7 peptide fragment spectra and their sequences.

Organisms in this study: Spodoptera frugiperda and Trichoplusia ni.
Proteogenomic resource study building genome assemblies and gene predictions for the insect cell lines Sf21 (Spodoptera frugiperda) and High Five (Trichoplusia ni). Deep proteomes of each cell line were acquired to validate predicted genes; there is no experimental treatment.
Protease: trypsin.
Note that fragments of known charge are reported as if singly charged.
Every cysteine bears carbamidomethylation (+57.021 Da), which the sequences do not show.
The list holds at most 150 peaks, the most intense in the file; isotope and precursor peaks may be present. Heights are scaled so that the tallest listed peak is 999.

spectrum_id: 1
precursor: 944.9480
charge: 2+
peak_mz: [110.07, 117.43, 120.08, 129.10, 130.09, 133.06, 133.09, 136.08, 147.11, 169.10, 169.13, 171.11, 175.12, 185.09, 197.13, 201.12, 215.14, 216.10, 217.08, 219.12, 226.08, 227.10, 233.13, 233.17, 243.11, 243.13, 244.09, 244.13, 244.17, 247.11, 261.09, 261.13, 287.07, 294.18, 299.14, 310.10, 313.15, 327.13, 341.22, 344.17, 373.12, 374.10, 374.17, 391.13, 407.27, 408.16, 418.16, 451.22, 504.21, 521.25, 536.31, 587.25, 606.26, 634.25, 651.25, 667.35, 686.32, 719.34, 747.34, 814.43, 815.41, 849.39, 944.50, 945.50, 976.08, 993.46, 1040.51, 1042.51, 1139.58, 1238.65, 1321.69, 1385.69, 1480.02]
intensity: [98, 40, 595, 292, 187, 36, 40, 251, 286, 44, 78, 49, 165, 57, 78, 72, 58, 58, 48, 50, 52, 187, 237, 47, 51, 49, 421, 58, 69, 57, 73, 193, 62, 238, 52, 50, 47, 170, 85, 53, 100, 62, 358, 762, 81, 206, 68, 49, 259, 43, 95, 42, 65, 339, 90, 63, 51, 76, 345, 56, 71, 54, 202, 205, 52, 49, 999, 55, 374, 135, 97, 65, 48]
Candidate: NEM(ox)IM(ox)VVPEFMELFK (99%)
PTMs: oxidation on M3 and oxidation on M5
Bonds covered: 12 of 14
Stretches of unproven order: N1-E2, P8-E9
Peak assignments: 120.08: imm(F), 129.10: y1-H2O, 130.09: y1-NH3, 147.11: y1, 169.13: internal-VP-CO, 197.13: internal-VP, 215.14: internal-EL-CO, 216.10: a2, 219.12: internal-M(ox)V-CO, 226.08: b2-H2O, 227.10: internal-PE, 243.13: internal-EL, 244.09: b2, 247.11: internal-M(ox)V, 261.09: internal-ME, 294.18: y2, 327.13: b3-CH4SO, 373.12: b3-H2O, 374.10: b3-NH3, 374.17: internal-PEF, 391.13: b3, 407.27: y3, 408.16: internal-M(ox)IM(ox), 504.21: b4, 521.25: internal-FMEL, 536.31: y4, 587.25: b5-CH4SO, 651.25: b5, 667.35: y5, 686.32: b6-CH4SO, 747.34: internal-PEFMEL, 814.43: y6, 849.39: b7, 1040.51: y8, 1139.58: y9, 1238.65: y10, 1321.69: y11-CH4SO, 1385.69: y11

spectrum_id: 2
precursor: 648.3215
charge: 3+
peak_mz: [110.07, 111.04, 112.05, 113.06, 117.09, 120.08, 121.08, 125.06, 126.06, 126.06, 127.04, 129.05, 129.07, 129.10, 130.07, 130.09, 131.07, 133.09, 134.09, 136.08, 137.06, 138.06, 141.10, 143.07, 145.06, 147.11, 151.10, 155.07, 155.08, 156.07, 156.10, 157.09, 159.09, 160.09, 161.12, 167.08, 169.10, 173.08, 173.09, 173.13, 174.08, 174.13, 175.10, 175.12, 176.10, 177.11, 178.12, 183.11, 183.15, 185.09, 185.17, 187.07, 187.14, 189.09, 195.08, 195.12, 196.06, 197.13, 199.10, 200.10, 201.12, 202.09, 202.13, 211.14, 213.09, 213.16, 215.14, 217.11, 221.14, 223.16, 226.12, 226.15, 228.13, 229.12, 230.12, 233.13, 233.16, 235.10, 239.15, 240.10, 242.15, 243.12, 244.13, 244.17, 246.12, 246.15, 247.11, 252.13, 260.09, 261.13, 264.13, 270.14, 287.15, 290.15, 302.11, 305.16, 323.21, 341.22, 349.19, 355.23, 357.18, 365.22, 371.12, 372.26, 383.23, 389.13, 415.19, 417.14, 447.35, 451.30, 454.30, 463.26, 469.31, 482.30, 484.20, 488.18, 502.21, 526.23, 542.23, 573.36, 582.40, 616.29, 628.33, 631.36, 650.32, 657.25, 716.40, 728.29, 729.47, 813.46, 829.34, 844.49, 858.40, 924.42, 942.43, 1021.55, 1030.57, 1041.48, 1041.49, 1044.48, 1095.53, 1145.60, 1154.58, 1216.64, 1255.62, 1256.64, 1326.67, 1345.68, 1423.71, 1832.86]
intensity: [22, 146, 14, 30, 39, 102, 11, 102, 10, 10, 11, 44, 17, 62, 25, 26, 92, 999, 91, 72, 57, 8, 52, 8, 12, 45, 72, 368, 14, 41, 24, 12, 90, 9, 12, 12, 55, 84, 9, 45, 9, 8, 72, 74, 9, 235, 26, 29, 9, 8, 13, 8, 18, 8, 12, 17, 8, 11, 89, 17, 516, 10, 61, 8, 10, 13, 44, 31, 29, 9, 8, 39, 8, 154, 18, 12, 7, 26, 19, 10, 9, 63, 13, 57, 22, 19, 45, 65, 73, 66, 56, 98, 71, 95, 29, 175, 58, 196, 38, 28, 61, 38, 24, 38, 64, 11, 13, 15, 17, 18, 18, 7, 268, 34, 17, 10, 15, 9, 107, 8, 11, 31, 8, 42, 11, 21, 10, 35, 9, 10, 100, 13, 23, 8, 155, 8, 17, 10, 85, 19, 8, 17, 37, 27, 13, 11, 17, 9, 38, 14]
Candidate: DIQYPATLVLTADHDDR (99%)
PTMs: none
Bonds covered: 14 of 16
Stretches of unproven order: D1-I2, H14-D15
Peak assignments: 110.07: imm(H), 136.08: imm(Y), 175.12: y1, 201.12: a2, 202.13: a2 13C, 229.12: b2, 230.12: b2 13C, 252.13: internal-PAT-H2O, 270.14: internal-PAT, 290.15: y2, 357.18: b3, 383.23: internal-PATL, 482.30: internal-PATLV, 542.23: y4, 657.25: y5, 728.29: y6, 829.34: y7, 924.42: y8-H2O, 942.43: y8, 1041.49: y9, 1154.58: y10, 1255.62: y11, 1326.67: y12, 1423.71: y13

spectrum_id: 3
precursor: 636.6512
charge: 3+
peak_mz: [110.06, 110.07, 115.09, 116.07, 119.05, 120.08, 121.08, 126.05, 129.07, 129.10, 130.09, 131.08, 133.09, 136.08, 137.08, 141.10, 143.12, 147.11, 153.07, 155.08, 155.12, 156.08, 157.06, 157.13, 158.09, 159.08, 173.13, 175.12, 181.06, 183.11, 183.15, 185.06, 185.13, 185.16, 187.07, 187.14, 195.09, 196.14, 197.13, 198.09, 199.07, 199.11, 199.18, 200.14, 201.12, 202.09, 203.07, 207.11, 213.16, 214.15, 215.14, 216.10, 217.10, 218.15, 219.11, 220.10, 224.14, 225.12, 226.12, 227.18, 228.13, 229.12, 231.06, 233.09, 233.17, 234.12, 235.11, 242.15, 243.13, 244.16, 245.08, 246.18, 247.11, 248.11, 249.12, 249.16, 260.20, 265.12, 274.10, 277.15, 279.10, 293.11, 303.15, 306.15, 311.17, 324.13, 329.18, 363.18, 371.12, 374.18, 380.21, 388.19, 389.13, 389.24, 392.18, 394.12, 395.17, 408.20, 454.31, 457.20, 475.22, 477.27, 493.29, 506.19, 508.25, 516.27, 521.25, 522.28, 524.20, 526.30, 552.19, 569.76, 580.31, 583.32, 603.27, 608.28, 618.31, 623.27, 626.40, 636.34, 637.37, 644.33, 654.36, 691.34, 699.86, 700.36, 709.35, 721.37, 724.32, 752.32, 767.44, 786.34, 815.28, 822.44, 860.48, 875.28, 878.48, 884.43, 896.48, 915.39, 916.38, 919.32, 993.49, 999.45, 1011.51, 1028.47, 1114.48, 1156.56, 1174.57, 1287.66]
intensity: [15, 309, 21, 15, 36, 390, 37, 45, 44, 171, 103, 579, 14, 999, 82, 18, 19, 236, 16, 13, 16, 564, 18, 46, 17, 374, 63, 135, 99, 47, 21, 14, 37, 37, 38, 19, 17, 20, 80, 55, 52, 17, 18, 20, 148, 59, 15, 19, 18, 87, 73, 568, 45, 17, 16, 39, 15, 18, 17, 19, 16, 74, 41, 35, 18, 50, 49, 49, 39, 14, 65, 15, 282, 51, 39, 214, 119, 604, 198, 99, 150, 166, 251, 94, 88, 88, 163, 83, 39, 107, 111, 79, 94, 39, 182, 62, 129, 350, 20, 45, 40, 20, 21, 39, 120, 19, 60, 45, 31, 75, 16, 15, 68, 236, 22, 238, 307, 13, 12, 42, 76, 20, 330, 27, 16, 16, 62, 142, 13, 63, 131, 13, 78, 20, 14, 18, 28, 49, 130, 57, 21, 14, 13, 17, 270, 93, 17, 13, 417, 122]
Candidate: EYLSQIYDEIAGHEIK (99%)
PTMs: none
Bonds covered: 12 of 15
Stretches of unproven order: E1-Y2, L3-Q5
Peak assignments: 110.07: imm(H), 129.10: y1-H2O, 130.09: y1-NH3, 136.08: imm(Y), 137.08: imm(Y) 13C, 147.11: y1, 242.15: internal-IAG, 260.20: y2, 265.12: a2, 293.11: b2, 311.17: internal-LSQ-H2O, 324.13: internal-GHE, 329.18: internal-LSQ, 388.19: b3-H2O, 389.24: y3, 392.18: internal-IYD, 395.17: internal-AGHE, 475.22: b4-H2O, 526.30: y4, 583.32: y5, 603.27: b5-H2O, 644.33: y11++, 654.36: y6, 767.44: y7, 878.48: y8-H2O, 896.48: y8, 993.49: y9-H2O, 1011.51: y9, 1156.56: y10-H2O, 1174.57: y10, 1287.66: y11

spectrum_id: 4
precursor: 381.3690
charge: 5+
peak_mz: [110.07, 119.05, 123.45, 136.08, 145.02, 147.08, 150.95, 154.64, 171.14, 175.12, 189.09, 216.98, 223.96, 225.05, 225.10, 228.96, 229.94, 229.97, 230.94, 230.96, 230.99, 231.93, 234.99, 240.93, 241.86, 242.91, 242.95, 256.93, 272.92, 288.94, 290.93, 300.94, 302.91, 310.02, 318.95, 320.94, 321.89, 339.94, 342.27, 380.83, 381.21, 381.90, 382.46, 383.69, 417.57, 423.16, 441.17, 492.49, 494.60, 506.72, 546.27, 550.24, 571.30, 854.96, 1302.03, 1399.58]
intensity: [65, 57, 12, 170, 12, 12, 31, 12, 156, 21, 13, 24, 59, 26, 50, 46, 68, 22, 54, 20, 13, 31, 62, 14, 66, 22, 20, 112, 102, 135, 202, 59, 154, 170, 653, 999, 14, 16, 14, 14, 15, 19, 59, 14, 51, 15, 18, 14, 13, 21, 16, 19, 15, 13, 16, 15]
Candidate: YSHTDLSSSCHGHSATR (90%)
PTMs: only the fixed ones
Bonds covered: 4 of 16
Stretches of unproven order: Y1-S7, S9-G12, H13-T16
Peak assignments: 110.07: imm(H), 136.08: imm(Y), 175.12: y1, 506.72: y9++, 550.24: y10++, 571.30: y5

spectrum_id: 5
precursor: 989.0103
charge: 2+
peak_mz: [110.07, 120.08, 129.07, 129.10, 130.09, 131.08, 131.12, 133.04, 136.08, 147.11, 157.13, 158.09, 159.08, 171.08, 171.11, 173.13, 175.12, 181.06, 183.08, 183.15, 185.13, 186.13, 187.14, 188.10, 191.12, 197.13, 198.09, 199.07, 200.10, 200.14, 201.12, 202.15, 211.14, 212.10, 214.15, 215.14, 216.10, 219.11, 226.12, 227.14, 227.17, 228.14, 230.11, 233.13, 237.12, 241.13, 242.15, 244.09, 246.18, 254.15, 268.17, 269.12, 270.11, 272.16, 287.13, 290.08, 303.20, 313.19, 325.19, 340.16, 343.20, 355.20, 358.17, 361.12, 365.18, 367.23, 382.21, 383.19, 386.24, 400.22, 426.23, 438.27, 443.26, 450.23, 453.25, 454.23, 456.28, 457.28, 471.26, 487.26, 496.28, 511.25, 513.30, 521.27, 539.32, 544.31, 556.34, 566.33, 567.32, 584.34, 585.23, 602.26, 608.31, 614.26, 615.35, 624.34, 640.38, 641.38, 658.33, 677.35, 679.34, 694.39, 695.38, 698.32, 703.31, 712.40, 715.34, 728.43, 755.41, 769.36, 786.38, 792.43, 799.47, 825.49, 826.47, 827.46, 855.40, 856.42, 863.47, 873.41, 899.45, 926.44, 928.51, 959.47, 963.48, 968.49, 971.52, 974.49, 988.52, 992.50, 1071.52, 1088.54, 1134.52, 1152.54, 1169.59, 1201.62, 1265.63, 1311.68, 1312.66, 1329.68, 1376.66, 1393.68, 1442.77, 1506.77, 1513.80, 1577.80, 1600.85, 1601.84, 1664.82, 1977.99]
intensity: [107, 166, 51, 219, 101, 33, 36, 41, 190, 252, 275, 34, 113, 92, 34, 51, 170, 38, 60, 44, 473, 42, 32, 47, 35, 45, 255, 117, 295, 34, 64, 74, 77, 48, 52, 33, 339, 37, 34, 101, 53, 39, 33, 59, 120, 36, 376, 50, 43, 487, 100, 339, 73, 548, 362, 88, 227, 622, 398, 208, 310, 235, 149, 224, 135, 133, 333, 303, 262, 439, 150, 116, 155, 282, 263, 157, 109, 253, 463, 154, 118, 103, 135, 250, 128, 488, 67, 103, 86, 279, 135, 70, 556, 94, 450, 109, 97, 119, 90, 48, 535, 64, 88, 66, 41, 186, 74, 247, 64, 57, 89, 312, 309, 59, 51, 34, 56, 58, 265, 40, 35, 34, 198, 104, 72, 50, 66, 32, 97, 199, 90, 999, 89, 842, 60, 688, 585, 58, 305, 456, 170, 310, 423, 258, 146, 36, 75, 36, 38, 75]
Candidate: LAQSALQICEALASAM(ox)GVK (99%)
PTMs: oxidation on M16
Bonds covered: 17 of 18
Stretches of unproven order: L1-A2
Peak assignments: 129.10: y1-H2O, 130.09: y1-NH3, 133.04: imm(C(cam)), 147.11: y1, 157.13: a2, 185.13: b2, 186.13: b2 13C, 212.10: internal-ASA-H2O, 230.11: internal-ASA, 246.18: y2, 254.15: internal-SAL-H2O, 269.12: internal-AQS-H2O, 272.16: internal-SAL, 287.13: internal-AQS, 303.20: y3, 313.19: b3, 343.20: internal-ALAS, 358.17: internal-AQSA, 361.12: internal-CEA, 382.21: b4-H2O, 383.19: b4-NH3, 386.24: y4-CH4SO, 400.22: b4, 443.26: a5, 450.23: y4, 453.25: b5-H2O, 454.23: b5-NH3, 457.28: y5-CH4SO, 471.26: b5, 521.27: y5, 544.31: y6-CH4SO, 556.34: a6, 566.33: b6-H2O, 584.34: b6, 608.31: y6, 615.35: y7-CH4SO, 679.34: y7, 694.39: b7-H2O, 695.38: b7-NH3, 712.40: b7, 728.43: y8-CH4SO, 792.43: y8, 799.47: y9-CH4SO, 863.47: y9, 928.51: y10-CH4SO, 968.49: b9-NH3, 974.49: y10-H2O, 992.50: y10, 1088.54: y11-CH4SO, 1134.52: y11-H2O, 1152.54: y11, 1201.62: y12-CH4SO, 1265.63: y12, 1329.68: y13-CH4SO, 1376.66: y13-NH3, 1393.68: y13, 1442.77: y14-CH4SO, 1506.77: y14, 1513.80: y15-CH4SO, 1577.80: y15

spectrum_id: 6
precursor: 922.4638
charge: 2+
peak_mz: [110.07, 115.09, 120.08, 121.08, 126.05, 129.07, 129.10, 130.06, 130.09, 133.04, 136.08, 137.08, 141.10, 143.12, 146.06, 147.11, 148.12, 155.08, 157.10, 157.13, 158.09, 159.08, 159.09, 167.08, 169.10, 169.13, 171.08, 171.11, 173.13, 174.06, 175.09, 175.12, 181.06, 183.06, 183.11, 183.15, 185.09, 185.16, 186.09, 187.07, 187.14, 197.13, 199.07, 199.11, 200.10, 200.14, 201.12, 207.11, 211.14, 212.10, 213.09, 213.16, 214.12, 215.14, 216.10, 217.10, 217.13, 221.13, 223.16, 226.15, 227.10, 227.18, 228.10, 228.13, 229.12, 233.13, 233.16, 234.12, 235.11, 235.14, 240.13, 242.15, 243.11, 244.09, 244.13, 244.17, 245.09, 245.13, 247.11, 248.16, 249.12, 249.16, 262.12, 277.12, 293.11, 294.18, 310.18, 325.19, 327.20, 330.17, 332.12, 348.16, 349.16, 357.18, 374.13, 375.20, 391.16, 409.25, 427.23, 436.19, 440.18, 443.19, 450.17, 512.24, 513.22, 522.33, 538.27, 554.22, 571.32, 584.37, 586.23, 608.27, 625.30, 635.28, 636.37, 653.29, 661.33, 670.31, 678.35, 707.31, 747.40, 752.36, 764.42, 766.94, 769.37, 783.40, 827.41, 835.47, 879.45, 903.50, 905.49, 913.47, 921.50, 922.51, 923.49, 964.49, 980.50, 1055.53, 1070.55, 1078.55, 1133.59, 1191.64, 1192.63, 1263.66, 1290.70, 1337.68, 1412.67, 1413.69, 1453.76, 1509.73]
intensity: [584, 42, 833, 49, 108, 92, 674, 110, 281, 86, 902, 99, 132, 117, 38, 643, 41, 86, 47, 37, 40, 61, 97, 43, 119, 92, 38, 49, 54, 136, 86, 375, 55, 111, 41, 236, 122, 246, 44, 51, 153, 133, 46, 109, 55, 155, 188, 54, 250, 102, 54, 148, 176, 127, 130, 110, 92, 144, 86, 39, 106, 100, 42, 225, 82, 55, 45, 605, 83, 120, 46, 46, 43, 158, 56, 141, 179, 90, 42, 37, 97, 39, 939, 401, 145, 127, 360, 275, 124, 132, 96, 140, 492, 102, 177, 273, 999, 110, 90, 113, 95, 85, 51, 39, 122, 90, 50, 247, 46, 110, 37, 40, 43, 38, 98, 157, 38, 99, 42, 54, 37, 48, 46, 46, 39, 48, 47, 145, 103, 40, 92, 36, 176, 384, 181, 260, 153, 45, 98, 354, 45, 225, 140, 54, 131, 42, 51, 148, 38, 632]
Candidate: NFEYVINEAQNLVYK (99%)
PTMs: none
Bonds covered: 12 of 14
Stretches of unproven order: N1-F2, N7-E8
Peak assignments: 120.08: imm(F), 121.08: imm(F) 13C, 129.10: y1-H2O, 130.09: y1-NH3, 136.08: imm(Y), 137.08: imm(Y) 13C, 147.11: y1, 148.12: y1 13C, 234.12: a2, 245.09: b2-NH3, 262.12: b2, 310.18: y2, 327.20: internal-VIN, 357.18: internal-INE, 374.13: b3-NH3, 391.16: b3, 409.25: y3, 427.23: internal-AQNL, 440.18: internal-FEY, 443.19: internal-NEAQ, 522.33: y4, 554.22: b4, 625.30: a5, 635.28: b5-H2O, 636.37: y5, 653.29: b5, 747.40: y6-NH3, 764.42: y6, 783.40: y13-NH3++, 835.47: y7, 913.47: p-H2O++, 1078.55: y9, 1191.64: y10, 1290.70: y11, 1453.76: y12

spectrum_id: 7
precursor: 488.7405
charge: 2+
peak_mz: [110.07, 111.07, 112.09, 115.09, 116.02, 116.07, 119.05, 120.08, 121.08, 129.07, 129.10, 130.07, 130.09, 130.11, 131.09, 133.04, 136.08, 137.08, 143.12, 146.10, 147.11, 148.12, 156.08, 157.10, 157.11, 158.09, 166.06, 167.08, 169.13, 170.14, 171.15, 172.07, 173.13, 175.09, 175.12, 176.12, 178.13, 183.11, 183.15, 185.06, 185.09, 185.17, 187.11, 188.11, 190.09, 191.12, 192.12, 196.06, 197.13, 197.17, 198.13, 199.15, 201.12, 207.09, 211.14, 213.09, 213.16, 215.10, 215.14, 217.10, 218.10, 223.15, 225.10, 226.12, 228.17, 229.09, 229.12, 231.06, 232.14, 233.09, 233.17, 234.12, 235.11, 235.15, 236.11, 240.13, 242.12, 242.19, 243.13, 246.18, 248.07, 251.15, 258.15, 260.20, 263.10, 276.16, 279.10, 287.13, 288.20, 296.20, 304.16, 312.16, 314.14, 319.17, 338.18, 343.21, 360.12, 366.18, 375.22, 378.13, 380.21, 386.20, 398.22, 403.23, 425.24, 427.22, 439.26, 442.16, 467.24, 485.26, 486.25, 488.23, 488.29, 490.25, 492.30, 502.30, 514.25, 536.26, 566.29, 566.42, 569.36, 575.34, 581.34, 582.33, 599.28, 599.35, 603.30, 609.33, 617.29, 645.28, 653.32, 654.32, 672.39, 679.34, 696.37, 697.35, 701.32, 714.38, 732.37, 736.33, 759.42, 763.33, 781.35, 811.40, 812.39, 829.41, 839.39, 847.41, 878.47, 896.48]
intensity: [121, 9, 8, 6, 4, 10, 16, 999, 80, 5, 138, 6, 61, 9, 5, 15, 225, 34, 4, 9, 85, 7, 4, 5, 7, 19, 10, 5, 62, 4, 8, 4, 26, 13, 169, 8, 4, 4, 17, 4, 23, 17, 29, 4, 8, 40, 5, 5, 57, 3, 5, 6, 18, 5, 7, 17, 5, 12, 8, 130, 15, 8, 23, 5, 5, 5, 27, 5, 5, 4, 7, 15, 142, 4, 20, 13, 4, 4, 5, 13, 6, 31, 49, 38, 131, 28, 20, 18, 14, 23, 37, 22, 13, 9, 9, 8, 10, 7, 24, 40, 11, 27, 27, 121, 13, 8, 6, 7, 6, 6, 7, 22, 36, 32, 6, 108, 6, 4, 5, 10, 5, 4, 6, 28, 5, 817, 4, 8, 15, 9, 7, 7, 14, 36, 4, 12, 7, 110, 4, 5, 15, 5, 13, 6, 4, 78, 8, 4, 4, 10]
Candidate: FDDPVVER (99%)
PTMs: none
Bonds covered: 7 of 7
Stretches of unproven order: none
Peak assignments: 112.09: imm(R-NH3), 120.08: imm(F), 121.08: imm(F) 13C, 157.11: y1-H2O, 158.09: y1-NH3, 169.13: internal-PV-CO, 170.14: internal-PV-CO 13C, 171.15: internal-VV-CO, 175.12: y1, 176.12: y1 13C, 185.09: internal-DP-CO, 197.13: internal-PV, 198.13: internal-PV 13C, 199.15: internal-VV, 201.12: internal-VE-CO, 213.09: internal-DP, 229.12: internal-VE, 231.06: internal-DD, 235.11: a2, 236.11: a2 13C, 263.10: b2, 287.13: y2-NH3, 296.20: internal-PVV, 304.16: y2, 312.16: internal-DPV, 360.12: b3-H2O, 378.13: b3, 386.20: y3-NH3, 403.23: y3, 425.24: internal-PVVE, 502.30: y4, 581.34: y5-H2O, 582.33: y5-NH3, 599.35: y5, 696.37: y6-H2O, 697.35: y6-NH3, 714.38: y6, 811.40: y7-H2O, 829.41: y7